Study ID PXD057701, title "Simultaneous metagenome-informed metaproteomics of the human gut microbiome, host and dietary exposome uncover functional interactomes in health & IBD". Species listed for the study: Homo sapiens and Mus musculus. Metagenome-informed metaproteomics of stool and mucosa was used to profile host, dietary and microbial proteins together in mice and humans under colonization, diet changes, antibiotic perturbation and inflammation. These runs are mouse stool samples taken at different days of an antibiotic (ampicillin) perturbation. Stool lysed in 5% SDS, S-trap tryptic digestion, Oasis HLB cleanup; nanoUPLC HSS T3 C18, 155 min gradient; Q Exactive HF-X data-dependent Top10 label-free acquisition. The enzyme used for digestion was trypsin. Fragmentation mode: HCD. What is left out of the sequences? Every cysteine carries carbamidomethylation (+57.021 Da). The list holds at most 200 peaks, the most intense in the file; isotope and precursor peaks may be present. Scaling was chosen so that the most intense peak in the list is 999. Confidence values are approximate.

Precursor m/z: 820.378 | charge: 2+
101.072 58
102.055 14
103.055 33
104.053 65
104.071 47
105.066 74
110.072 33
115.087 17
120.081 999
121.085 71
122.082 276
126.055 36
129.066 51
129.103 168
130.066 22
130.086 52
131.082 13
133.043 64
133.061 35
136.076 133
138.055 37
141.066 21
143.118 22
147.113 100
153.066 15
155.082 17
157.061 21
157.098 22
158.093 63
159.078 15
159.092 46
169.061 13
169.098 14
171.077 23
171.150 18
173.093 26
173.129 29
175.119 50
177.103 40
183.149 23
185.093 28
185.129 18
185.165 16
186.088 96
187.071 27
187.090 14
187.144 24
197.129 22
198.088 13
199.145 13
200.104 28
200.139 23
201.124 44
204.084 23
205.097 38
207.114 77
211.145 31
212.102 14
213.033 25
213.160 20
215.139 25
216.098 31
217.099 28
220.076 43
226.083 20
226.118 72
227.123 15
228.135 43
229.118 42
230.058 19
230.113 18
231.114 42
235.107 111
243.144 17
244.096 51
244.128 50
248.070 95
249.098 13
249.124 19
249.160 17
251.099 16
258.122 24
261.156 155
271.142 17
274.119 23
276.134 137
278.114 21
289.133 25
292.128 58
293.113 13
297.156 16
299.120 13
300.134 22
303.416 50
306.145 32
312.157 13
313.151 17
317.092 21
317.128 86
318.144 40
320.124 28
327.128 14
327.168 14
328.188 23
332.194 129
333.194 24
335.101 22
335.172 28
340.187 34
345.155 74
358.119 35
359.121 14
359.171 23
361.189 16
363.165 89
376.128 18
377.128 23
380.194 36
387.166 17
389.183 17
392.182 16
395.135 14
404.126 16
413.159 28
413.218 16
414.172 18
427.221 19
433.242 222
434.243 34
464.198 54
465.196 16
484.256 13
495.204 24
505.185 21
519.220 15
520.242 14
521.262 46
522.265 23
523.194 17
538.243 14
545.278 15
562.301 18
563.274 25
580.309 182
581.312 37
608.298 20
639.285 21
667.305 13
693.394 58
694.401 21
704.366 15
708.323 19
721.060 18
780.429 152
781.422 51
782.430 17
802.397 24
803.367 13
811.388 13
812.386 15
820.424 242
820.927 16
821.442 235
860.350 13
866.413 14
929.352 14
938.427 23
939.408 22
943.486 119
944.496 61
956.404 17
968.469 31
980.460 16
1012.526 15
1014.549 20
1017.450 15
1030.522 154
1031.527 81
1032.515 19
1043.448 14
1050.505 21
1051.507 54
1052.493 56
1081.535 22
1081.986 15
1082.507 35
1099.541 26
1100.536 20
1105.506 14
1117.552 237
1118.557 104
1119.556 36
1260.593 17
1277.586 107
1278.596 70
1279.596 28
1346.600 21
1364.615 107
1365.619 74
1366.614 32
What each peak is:
y1 +K	147.113
y2 +N	261.156
y3 +A	332.194
y4 +T	433.242
y5 +F	580.309
y6 +L	693.394
y7 +S	780.429
y8 +Y	943.486
y9 +S	1030.522
y10 +S	1117.552
y11 +C	1277.586
y12 +S	1364.615
b2 +AG	129.066
b3 +F	276.134
b4 +S	363.165
b5 +C	523.194
y1-H2O	129.103
y1-NH3	130.086
y2-H2O	243.144
y2-NH3	244.128
y5-H2O	562.301
y10-H2O	1099.541
y12-H2O	1346.600
b3-H2O	258.122
b4-H2O	345.155
b5-H2O	505.185
b9-H2O	929.352
a2	101.072
a4	335.172
a5	495.204
TA-H2O internal	155.082
AN-CO internal	158.093
TA internal	173.093
SL-CO internal	173.129
GF-CO internal	177.103
AN internal	186.088
SL internal	201.124
GF internal	205.097
FS-CO internal	207.114
FS-H2O internal	217.099
SC-CO internal	220.076
SC-H2O internal	230.058
FT-H2O internal	231.114
FS internal	235.107
SC internal	248.070
FT internal	249.124
GFS-H2O internal	274.119
GFS internal	292.128
SCS-H2O internal	317.092
SCS internal	335.101
imm. F	120.081
imm. C(cam)	133.043
imm. Y	136.076
imm. F 13C	121.085
AN internal 13C	187.090
y3 13C	333.194
y4 13C	434.243
y5 13C	581.312
y6 13C	694.401
y8 13C	944.496
y9 13C	1031.527
y10-H2O 13C	1100.536
y10 13C	1118.557
y10 13C2	1119.556
y11 13C	1278.596
y11 13C2	1279.596
y12 13C	1365.619
y12 13C2	1366.614
Proposed peptides: {"AGFSCSSYSLFTANK": "near certain"}
Formula: C72H106N18O24S
Explained intensity: 58%
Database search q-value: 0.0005
From protein: Pancreatic triacylglycerol lipase (Pnlip, Q6P8U6)
Species: Mus musculus
Neutral mass: 1638.741 Da
Residues whose order the peaks leave open: A1-G2